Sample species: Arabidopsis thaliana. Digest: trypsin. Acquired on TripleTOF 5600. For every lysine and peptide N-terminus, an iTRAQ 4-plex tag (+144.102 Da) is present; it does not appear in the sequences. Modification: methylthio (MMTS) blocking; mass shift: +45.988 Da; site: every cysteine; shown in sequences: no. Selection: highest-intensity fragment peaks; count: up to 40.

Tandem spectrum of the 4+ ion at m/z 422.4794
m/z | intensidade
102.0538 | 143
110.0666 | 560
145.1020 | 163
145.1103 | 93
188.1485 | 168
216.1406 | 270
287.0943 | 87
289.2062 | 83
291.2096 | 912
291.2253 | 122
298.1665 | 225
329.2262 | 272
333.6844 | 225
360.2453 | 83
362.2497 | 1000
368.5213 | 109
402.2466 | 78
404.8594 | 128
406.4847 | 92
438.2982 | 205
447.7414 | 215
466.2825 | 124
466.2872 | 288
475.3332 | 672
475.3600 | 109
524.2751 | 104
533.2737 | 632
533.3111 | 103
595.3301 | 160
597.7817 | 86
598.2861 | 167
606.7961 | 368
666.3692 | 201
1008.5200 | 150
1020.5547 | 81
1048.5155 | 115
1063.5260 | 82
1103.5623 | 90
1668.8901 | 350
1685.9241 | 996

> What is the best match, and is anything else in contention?
- ALHEALDNGM(+15.99)LAK	confident, 99%

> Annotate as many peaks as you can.
291.21 → y1
362.25 → y2
475.33 → y3
329.23 → b2
466.29 → b3
595.33 → b4
298.17 → b4²⁺
666.37 → b5
333.68 → b5²⁺
447.74 → b7²⁺
1008.52 → b8
533.27 → b9²⁺
606.80 → b10²⁺
1048.52 → b9-NH3
524.28 → b9-H2O²⁺
597.78 → b10-H2O²⁺
598.29 → b10-NH3²⁺
188.15 → a1
438.30 → a3
102.05 → Imm-E
145.11 → tag ion

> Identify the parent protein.
Uncharacterized protein (A0MDJ6), residues 86 to 98 (shared; other genes: 3).

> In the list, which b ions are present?
b2, b3, b4, b5, b7, b8, b9 and b10.

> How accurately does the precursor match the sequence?
Theoretical m/z 422.4826; mass error -7.7 ppm.